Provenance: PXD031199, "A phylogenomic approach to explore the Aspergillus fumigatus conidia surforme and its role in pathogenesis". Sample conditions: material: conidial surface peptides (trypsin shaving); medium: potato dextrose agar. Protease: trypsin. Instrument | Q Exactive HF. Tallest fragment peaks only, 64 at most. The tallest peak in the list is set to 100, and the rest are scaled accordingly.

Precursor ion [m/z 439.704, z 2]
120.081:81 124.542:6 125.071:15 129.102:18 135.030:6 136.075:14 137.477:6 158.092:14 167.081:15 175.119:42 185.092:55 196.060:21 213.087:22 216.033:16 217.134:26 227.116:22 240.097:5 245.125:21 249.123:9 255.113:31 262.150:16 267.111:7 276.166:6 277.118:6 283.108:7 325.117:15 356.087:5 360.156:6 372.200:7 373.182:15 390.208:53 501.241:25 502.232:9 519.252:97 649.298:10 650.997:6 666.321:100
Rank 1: PFDENTR
Est. probability: 0.50
Lower-ranked matches: MLDEQSR (confidence 0.35); DFPESQR (confidence 0.10)
The evidence is split between these peptides.
Measured neutral mass: 877.393 Da
Fragment annotation for the leading candidate: 519.252 y4, 120.081 immonium F, 390.208 y3, 175.119 y1, 217.134 a2, 501.241 y4-H2O, 227.116 b2-H2O, 245.125 b2, 373.182 y3-NH3, 158.092 y1-NH3, 372.200 y3-H2O, 276.166 y2, 360.156 b3